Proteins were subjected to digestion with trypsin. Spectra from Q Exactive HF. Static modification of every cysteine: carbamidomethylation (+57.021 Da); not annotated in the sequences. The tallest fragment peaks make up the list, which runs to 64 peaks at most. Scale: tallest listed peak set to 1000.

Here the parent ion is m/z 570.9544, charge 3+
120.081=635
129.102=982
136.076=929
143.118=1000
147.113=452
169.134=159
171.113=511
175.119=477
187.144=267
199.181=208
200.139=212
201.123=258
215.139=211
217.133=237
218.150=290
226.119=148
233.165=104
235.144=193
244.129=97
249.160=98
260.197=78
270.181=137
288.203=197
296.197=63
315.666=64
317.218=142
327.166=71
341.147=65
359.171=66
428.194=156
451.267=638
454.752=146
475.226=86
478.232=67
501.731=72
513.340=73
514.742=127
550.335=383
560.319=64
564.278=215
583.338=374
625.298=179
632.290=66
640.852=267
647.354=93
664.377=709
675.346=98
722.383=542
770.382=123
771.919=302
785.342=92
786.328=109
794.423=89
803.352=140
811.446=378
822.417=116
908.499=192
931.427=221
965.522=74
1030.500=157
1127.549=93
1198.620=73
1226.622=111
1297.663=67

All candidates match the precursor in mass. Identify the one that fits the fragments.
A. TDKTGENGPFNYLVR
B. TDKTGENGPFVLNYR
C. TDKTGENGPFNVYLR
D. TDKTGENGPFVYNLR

TDKTGENGPFNVYLR, listed as C. Matched b and y ions by option: 9 for A, 8 for B, 11 for C and 9 for D.

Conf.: almost certain, 99%
Annotated peaks: [(120.08, "imm. F"), (136.08, "imm. Y"), (175.12, "y1"), (288.20, "y2"), (327.17, "b3-H2O"), (359.17, "internal PFN"), (451.27, "y3"), (454.75, "y7^2"), (550.34, "y4"), (632.29, "b6"), (647.35, "y5-NH3"), (664.38, "y5"), (785.34, "b8-H2O"), (786.33, "b8-NH3"), (794.42, "y6-NH3"), (803.35, "b8"), (811.45, "y6"), (908.50, "y7"), (965.52, "y8")]